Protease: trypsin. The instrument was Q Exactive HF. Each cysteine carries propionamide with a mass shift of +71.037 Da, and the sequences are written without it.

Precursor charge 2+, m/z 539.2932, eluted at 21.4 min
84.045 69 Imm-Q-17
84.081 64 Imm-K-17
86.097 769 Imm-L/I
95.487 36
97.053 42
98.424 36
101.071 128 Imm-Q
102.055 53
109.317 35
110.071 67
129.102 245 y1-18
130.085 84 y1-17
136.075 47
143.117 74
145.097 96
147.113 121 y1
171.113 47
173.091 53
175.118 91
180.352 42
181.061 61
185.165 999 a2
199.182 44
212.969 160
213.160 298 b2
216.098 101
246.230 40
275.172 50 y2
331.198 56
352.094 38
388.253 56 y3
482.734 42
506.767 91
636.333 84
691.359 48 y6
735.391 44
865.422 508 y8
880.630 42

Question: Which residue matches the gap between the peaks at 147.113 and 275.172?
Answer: Delta = 128.059; match: glutamine (Q) (residue mass 128.059).

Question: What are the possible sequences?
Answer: LVSSTSDLQK (secure, 99%)

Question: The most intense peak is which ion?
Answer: That's a2 at m/z 185.165, in other words the first 2 residues (LV), charge 1+, minus CO.

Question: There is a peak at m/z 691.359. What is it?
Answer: What appears at m/z 691.359 is y6, namely the last 6 residues (TSDLQK), charge 1+.